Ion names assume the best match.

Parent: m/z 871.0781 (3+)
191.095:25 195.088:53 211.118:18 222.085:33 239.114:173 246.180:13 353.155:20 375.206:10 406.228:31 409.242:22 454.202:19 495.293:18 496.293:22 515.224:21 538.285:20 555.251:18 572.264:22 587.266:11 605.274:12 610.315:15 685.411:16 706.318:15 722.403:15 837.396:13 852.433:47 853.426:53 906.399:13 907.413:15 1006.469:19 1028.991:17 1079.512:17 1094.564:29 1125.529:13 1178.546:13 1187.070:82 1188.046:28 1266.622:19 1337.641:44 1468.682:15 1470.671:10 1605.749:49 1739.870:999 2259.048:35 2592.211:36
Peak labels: 211.118 is a2, 239.114 is b2, 246.180 is y2, 353.155 is b3, 409.242 is y3, 454.202 is b4, 538.285 is y4, 555.251 is b5, 572.264 is b11(2+), 722.403 is y6, 837.396 is y23(3+), 907.413 is y16(2+), 1006.469 is b10, 1028.991 is y19(2+), 1079.512 is y20(2+), 1094.564 is y9, 1125.529 is b11-18, 1178.546 is y22-17(2+), 1187.070 is y22(2+), 1266.622 is y11, 1337.641 is y12, 1468.682 is y13, 1605.749 is y14, 2259.048 is y21
Best match: THNTTSGVAHHMAGDEKDAIEYVK
Confidence in the match: 99%
Next best: -
Formula: C110H171N33O39S | Mass error: -0.3 ppm | Explained intensity: 33% | From protein: Propionyl-CoA carboxylase beta chain 5 (accD2, A0ABY3Z0A5) | Organism: Streptomyces rimosus | Observed mass: 2610.212 Da

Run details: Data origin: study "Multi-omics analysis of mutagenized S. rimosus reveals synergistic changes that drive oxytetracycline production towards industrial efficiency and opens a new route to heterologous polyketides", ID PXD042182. The origin of the sample is Streptomyces rimosus subsp. rimosus. Proteolysis was carried out with trypsin. Recorded on Q Exactive HF. Charge deconvolution was applied to those fragments whose charge was readable.